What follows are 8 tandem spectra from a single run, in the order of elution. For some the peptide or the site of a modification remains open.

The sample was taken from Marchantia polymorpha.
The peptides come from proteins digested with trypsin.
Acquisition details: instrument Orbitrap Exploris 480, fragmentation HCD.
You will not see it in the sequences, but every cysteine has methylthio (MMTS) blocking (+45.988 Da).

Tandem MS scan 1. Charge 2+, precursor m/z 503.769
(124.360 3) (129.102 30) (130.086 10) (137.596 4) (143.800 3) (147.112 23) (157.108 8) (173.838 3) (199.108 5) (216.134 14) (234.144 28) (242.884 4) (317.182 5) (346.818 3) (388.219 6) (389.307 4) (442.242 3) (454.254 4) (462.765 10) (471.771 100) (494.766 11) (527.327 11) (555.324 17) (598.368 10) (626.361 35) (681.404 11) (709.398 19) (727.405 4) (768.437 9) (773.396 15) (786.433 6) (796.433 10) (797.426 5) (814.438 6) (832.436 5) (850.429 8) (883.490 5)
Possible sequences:
#1 RPTSIAM(ox)SK | 95%
Modifications: oxidation on M7 | Calculated mass: 1005.5277 Da | Share of listed intensity explained: 79% | Bond coverage: 6 of 8 | Order not shown by the fragments: P2-S4
Identified fragments: y1 at 147.11, y2 at 234.14, y8 at 850.43, b4 at 442.24, b5 at 555.32, b6 at 626.36, b7 at 773.40, y1-H2O at 129.10, y1-NH3 at 130.09, y2-H2O at 216.13, y3-CH4SO at 317.18, y4-CH4SO at 388.22, y8-CH4SO at 786.43, b7-CH4SO at 709.40, b8-CH4SO at 796.43, a5 at 527.33, a6 at 598.37, parent-CH4SO 2+ at 471.77, parent-H2O 2+ at 494.77

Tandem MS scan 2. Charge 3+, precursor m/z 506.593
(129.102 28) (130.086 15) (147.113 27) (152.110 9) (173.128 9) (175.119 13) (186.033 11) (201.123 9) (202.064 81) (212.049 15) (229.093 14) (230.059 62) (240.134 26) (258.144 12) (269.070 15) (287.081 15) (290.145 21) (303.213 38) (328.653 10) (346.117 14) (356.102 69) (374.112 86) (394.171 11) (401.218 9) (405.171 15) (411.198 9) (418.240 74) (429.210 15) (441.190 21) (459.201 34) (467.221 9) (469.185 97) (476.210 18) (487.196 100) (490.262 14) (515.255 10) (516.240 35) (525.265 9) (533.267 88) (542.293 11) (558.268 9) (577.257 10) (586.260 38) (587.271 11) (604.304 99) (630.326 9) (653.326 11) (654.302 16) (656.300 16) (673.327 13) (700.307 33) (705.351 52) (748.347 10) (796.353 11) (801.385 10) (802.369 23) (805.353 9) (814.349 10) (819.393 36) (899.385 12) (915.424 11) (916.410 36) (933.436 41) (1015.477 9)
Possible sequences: no peptide assigned

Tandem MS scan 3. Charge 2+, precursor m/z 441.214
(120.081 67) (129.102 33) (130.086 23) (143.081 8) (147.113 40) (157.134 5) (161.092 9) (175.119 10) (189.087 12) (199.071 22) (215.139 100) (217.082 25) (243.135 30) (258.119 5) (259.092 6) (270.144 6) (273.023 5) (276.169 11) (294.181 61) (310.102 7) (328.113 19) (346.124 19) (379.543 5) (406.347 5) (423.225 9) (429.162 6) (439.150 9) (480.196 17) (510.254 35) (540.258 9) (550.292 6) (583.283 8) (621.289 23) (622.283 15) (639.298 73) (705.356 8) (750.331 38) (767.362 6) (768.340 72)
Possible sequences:
#1 LEESEFK | 99%
Modifications: none | Calculated mass: 880.4178 Da | Share of listed intensity explained: 83% | Bond coverage: 6 of 6 | Order not shown by the fragments: none
Identified fragments: y1 at 147.11, y2 at 294.18, y3 at 423.23, y4 at 510.25, y5 at 639.30, y6 at 768.34, b2 at 243.14, y1-H2O at 129.10, y1-NH3 at 130.09, y2-H2O at 276.17, y5-H2O at 621.29, y6-H2O at 750.33, a2 at 215.14, internal ES-CO at 189.09, internal ES-H2O at 199.07, internal ES at 217.08, internal EE at 259.09, internal EES-H2O at 328.11, internal EES at 346.12, Imm-F at 120.08

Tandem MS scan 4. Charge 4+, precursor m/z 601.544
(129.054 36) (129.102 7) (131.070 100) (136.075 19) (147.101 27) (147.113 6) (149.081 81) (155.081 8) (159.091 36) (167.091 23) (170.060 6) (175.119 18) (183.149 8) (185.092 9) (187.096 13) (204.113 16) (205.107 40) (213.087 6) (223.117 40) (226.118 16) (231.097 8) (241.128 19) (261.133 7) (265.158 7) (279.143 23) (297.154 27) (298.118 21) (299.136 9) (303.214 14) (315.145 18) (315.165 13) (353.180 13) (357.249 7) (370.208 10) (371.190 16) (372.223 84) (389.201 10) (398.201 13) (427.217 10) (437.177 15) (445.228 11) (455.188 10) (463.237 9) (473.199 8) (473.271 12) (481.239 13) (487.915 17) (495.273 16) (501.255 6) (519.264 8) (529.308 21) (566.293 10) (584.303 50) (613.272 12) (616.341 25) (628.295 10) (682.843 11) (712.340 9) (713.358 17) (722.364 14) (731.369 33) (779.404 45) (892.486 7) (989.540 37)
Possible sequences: no peptide assigned

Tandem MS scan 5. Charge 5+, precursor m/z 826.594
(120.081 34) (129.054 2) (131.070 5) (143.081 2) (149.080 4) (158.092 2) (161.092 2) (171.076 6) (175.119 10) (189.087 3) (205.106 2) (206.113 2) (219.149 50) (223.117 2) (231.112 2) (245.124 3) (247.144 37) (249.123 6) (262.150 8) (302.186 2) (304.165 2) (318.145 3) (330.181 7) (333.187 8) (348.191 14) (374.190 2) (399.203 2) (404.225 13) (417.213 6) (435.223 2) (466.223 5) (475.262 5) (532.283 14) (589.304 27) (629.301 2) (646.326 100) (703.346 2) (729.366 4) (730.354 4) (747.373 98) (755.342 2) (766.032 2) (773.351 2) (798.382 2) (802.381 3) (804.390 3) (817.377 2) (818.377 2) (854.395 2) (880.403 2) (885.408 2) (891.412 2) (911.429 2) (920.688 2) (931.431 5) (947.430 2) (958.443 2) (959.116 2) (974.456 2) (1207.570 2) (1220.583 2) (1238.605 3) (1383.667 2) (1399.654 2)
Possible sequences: unidentified

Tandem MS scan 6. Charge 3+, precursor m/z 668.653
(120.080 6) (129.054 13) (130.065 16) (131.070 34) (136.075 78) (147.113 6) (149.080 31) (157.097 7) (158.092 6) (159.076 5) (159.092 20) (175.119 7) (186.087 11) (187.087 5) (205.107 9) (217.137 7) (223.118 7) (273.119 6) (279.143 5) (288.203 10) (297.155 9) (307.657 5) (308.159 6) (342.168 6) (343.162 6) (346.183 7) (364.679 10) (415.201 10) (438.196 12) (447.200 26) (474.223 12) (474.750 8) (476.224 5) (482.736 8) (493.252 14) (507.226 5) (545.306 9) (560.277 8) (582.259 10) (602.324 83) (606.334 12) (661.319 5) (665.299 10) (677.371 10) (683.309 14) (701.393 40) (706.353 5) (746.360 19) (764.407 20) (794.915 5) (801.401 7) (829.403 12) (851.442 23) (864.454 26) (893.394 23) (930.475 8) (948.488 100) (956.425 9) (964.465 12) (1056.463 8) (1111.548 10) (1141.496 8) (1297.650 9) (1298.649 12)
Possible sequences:
#1 RLGM(ox)GTNM(ox)YPSSALFGNR | 99%
Modifications: oxidation on M4 and oxidation on M8 | Calculated mass: 2002.9353 Da | Share of listed intensity explained: 47% | Bond coverage: 10 of 17 | Order not shown by the fragments: R1-N7, G16-N17
Identified fragments: y1 at 175.12, y3 at 346.18, y4 at 493.25, y5 at 606.33, y6 at 677.37, y7 at 764.41, y8 at 851.44, y9 at 948.49, y9 2+ at 474.75, y10 at 1111.55, b7 at 746.36, b8 at 893.39, b8 2+ at 447.20, b9 at 1056.46, y1-NH3 at 158.09, y4-NH3 at 476.22, y9-H2O at 930.48, b6-H2O 2+ at 307.66, b7-H2O 2+ at 364.68, b8-CH4SO at 829.40, b8-H2O 2+ at 438.20, internal GT at 159.08, internal GTN at 273.12, internal PSSA at 343.16, Imm-F at 120.08, Imm-Y at 136.08

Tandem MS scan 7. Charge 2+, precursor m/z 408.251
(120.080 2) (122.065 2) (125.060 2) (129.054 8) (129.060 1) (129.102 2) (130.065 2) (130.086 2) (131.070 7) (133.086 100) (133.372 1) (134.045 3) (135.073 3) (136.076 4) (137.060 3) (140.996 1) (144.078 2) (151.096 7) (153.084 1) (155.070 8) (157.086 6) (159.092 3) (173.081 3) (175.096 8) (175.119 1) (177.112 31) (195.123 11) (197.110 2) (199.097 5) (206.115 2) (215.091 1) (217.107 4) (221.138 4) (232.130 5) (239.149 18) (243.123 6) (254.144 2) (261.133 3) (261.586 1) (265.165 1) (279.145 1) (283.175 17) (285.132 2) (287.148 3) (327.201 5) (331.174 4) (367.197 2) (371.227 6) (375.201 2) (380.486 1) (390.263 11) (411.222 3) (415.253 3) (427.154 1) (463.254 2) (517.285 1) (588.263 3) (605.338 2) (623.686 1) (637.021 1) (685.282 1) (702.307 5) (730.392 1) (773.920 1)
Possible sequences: unknown

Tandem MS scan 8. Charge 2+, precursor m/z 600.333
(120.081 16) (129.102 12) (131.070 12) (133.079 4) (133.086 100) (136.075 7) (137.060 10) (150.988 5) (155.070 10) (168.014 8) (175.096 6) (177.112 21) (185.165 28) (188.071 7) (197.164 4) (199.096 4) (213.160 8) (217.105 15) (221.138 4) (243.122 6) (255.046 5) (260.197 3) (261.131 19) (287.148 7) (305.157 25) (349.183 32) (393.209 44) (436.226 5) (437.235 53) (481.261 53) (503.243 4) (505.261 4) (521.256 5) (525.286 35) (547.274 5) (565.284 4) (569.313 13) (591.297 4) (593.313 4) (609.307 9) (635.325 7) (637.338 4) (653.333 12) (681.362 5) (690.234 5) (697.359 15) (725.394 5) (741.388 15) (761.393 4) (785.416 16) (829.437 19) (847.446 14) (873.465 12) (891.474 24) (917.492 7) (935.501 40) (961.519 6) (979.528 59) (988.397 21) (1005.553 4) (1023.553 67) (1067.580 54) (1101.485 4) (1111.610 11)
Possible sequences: unassigned